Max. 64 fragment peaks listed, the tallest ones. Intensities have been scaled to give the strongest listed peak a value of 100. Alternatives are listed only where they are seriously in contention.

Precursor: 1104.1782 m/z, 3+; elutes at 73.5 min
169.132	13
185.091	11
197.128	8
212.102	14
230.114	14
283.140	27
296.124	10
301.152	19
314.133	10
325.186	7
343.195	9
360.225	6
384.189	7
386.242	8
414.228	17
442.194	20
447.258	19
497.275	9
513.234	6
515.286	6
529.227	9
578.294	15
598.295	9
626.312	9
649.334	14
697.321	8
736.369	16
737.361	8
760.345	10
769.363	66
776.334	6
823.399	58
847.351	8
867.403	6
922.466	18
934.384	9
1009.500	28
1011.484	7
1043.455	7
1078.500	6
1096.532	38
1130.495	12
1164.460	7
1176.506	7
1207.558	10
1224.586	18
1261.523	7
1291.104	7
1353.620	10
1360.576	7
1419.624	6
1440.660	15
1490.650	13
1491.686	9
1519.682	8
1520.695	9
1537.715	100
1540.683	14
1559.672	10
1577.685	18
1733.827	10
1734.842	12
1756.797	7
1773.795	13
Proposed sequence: AASALTESSDNEKDASPVPSEQSSVSSAMSNVK
Reliability: very high
Calculated mass: 3309.5154 Da | Share of listed intensity explained: 84% | Backbone bonds with an ion: 21 of 32 | Stretches of unproven order: A1-S3, E7-E12, K13-D14, P17-V18, N31-K33
Annotated peaks:
169.132	int. PV-CO
185.091	int. SP
197.128	int. PV
212.102	b3-H2O
230.114	b3
283.140	b4-H2O
296.124	int. PSE-H2O
301.152	b4
314.133	int. PSE
343.195	y3-NH3
360.225	y3
386.242	a5
414.228	b5
442.194	int. PSEQ
447.258	y4
497.275	b6-H2O
515.286	b6
529.227	int. PSEQS
578.294	y5
626.312	b7-H2O
649.334	y6
736.369	y7
760.345	y15-H2O++
769.363	y15++
823.399	y8
922.466	y9
1009.500	y10
1078.500	y11-H2O
1096.532	y11
1176.506	b12
1207.558	y12-NH3
1224.586	y12
1353.620	y13
1419.624	b14
1440.660	y14
1490.650	b15
1519.682	y15-H2O
1520.695	y15-NH3
1537.715	y15
1559.672	b16-H2O
1577.685	b16
1733.827	y17
1734.842	y17 M+1
1756.797	b18-NH3
1773.795	b18

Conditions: Conditions of this sample: organism: Saccharomyces cerevisiae. Enzyme used for proteolysis: trypsin. The fragmentation method was HCD.